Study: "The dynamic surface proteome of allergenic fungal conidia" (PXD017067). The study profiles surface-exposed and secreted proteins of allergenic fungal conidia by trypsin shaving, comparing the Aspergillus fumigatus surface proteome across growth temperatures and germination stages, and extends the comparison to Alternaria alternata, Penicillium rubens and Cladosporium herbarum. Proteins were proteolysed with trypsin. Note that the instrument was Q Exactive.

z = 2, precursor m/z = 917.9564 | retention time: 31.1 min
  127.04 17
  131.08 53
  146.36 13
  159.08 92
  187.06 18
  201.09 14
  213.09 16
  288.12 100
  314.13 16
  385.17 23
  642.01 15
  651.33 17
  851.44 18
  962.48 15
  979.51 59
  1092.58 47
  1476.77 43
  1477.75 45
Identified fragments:
131.08,a2+
159.08,b2+
201.09,int AE
213.09,int PD
288.12,b3+
314.13,int PDT
385.17,int APDT
651.33,y6+
851.44,y8+
962.48,y9-NH3+
979.51,y9+
1092.58,y10+
1476.77,y14+
Call: SAEAPDTAIQSLSTQSTK, 0.90
Modified residues: none
Molecular formula: C75H127N21O32
Calculated monoisotopic mass: 1833.8956 Da
Explained intensity: 83%
Cleavages seen: 7 of 17
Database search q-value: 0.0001
Specificity: one end was not made by the enzyme
Order taken from the database: S1-A2, P5-A8, S11-L12, S13-K18